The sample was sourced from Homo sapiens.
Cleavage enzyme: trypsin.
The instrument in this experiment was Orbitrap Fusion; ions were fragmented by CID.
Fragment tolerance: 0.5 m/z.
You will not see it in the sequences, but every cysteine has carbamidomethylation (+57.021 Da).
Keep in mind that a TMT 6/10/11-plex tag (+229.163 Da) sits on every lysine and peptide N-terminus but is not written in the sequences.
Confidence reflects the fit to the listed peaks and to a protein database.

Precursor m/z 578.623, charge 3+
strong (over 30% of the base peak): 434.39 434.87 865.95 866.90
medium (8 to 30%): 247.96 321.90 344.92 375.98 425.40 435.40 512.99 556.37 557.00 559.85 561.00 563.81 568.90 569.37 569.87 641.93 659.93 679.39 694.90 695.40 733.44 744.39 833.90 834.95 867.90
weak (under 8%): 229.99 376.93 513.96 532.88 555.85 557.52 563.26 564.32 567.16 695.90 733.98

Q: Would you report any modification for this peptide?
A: No reportable modification.

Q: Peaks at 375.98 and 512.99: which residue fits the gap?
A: The gap equals 137.01 and corresponds to histidine (H), which has a residue mass of 137.06.

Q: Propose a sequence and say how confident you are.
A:
1. DVFCDPEEHK 90%

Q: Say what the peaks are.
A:
b1	344.92
y1	375.98
y5 2+	434.39
y2	512.99
y2 M+1	513.96
y3	641.93
b9 2+	679.39
y9 2+	694.90
b5	865.95
b5 M+1	866.90

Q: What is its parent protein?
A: Opticin (OPTC, Q9UBM4), residues 286 to 295.

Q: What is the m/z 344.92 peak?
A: m/z 344.92 is identified as b1, representing the first residue (D), charge 1+.

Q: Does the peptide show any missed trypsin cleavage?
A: None were missed.